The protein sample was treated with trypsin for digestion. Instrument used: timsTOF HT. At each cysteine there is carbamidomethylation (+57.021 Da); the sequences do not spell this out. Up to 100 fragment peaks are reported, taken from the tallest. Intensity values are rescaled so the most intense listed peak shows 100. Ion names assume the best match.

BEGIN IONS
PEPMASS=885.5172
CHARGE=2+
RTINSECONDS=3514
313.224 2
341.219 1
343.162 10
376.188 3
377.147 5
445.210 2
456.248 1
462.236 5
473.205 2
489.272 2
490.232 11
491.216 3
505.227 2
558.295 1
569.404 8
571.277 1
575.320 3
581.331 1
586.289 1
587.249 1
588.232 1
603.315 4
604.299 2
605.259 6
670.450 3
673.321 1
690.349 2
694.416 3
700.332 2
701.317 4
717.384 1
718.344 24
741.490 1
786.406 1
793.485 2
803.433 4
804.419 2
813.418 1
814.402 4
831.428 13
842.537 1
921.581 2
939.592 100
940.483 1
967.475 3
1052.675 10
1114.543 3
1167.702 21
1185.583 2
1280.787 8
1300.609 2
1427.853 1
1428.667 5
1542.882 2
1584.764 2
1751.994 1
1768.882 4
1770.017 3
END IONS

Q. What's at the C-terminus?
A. Lysine, K.

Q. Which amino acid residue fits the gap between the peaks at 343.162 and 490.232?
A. gap=147.070; residue=phenylalanine (F); residue mass=147.068

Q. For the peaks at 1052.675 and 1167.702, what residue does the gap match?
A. The spacing comes out at 115.027. That corresponds to aspartate (D), residue mass 115.027.

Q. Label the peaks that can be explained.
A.
569.404 → y5
670.450 → y6
741.490 → y7
842.537 → y8
939.592 → y9
1052.675 → y10
1167.702 → y11
1280.787 → y12
1427.853 → y13
1542.882 → y14
343.162 → b3
490.232 → b4
603.315 → b5
718.344 → b6
831.428 → b7
921.581 → y9-18
473.205 → b4-17
586.289 → b5-17
700.332 → b6-18
701.317 → b6-17
813.418 → b7-18
814.402 → b7-17
462.236 → a4
575.320 → a5
690.349 → a6
803.433 → a7
1770.017 → parent
376.188 → int(DFL)
377.147 → int(NDF)
489.272 → int(FLDI)
491.216 → int(DFLD)
581.331 → int(PTATPL)

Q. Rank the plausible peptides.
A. {"INDFLDIPTATPLIVK": 0.90}
Apparently also in the isolation window: ALGVGADAFYSLVDNEK (2+), giving b4 341.219, y4 505.227, y5 604.299, y6 717.384, y8 967.475, y9 1114.543, y10 1185.583, y11 1300.609, y13 1428.667, y15 1584.764